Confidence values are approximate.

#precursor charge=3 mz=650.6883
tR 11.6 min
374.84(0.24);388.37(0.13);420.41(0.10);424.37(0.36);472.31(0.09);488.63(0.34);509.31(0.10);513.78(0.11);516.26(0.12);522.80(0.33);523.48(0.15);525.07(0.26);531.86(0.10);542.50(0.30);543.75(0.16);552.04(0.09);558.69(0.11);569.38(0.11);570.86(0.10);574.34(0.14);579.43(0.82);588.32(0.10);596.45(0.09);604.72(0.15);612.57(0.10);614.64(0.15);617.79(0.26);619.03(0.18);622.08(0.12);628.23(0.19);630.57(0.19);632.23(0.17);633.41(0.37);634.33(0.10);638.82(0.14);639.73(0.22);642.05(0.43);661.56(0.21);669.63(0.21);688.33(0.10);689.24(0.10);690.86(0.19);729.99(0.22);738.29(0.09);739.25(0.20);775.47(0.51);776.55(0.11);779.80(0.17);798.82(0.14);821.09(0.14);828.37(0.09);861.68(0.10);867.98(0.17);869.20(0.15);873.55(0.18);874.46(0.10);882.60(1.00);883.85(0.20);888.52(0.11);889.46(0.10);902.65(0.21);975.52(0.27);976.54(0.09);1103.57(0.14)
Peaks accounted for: y5 at 574.34, y6 +N at 688.33, y7 +S at 775.47, y8 +L at 888.52, y10 +QS at 1103.57, y17(2+) at 882.60, b9(2+) at 424.37, b11(2+) +QS at 531.86, b18(2+) at 902.65, b11-H2O(2+) at 522.80, y9(2+) or b10(2+) at 488.63, b12(2+) or y11(2+) at 588.32, y9 or b10 at 975.52
Proposed peptide: SVGARPAHAQSLSNVQSIK - near certain, 99%
Mass error: -0.6 ppm | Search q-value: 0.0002 | Measured neutral mass: 1949.043 Da | Order not shown by the fragments: S1-V2, G3-A9, Q10-S11, V15-I18

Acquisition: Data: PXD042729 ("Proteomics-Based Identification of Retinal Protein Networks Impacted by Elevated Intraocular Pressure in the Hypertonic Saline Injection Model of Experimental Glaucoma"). Sample from Rattus norvegicus. Conditions of this sample: strain: Brown Norway; material: retina. The peptides result from digestion with trypsin. Which instrument? LTQ Orbitrap Velos. Low-resolution MS/MS; allow 0.5 m/z on fragment masses.